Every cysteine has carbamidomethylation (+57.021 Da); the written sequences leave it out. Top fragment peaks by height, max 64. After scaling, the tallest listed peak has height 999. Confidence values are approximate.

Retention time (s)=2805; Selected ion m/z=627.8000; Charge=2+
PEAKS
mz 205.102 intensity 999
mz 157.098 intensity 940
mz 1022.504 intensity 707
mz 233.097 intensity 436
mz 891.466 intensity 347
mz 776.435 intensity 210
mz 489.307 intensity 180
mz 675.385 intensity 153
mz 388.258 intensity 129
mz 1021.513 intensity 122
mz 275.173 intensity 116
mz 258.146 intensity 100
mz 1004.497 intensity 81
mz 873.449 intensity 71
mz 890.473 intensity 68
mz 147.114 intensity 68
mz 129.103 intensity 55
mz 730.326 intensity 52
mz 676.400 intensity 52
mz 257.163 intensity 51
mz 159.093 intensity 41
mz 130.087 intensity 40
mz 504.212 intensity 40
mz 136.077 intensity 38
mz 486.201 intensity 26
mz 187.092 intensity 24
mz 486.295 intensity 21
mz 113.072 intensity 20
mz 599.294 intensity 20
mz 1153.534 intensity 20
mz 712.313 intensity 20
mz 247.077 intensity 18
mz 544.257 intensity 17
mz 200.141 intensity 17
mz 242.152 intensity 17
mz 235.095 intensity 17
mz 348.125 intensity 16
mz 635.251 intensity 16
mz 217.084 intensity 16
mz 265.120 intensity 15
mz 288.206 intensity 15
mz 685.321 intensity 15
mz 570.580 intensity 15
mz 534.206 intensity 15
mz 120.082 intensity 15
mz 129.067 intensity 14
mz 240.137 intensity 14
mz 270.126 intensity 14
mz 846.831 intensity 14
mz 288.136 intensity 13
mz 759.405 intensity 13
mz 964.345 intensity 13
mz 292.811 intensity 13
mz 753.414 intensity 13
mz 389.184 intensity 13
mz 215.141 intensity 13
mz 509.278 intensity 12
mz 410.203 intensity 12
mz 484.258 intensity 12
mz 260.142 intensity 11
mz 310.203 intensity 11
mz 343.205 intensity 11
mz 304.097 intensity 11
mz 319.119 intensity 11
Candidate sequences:
- TMMN[Deamidated]TWTLQK, 99%
Molecular formula: C54H87N13O17S2; Calculated mass: 1253.5784 Da; Share of listed intensity explained: 70%; Protein: Endoplasmic reticulum aminopeptidase 1 (ERAP1, Q9NZ08); Protein's organism: Homo sapiens; Neutral mass: 1253.585 Da
Ions assigned:
ion	m/z
a2	205.102
y8	1022.504
b2	233.097
y7	891.466
y6	776.435
y4	489.307
y5	675.385
y3	388.258
y2	275.173
y2-NH3	258.146
y8-H2O	1004.497
y7-H2O	873.449
y1	147.114
y1-H2O	129.103
y2-H2O	257.163
Imm-W	159.093
y1-NH3	130.087
internal N[Deamidated]TWT	504.212
internal MN[Deamidated]	247.077
internal LQ	242.152
internal MN[Deamidated]T	348.125
internal N[Deamidated]T	217.084
internal MN[Deamidated]TW	534.206
internal TW-H2O	270.126
internal TW	288.136
y6-NH3	759.405
internal TWT	389.184
internal TL	215.141
internal TW-CO	260.142

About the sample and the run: The origin of the sample is Homo sapiens. Peptides were generated by digestion with trypsin. Spectra were acquired by HCD fragmentation.